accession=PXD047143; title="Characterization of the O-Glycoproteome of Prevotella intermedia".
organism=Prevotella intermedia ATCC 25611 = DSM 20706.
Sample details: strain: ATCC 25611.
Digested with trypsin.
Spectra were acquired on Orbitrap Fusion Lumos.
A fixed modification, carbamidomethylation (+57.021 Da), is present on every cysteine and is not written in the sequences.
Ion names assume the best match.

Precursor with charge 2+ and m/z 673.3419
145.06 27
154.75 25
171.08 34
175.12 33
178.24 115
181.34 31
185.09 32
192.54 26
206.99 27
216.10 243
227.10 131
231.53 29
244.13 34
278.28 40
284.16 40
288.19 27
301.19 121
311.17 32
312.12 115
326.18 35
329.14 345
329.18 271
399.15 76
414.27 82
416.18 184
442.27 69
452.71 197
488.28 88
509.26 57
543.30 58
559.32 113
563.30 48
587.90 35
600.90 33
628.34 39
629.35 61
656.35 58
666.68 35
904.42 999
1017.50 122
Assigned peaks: 175.12 is y1; 563.30 is y4; 904.42 is y7; 452.71 is y7 2+; 1017.50 is y8; 509.26 is y8 2+; 145.06 is b2; 216.10 is b3; 329.18 is b4; 442.27 is b5; 311.17 is b4-H2O; 301.19 is a4; 414.27 is a5; 227.10 is internal PE; 244.13 is internal DK
Match: SGALLPEDKMER
Reliability: very strong
Mods: none | Formula: C56H96N16O20S | Precursor mass error: -1.1 ppm | Bonds covered: 6 of 11 | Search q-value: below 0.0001 | Observed mass: 1344.669 Da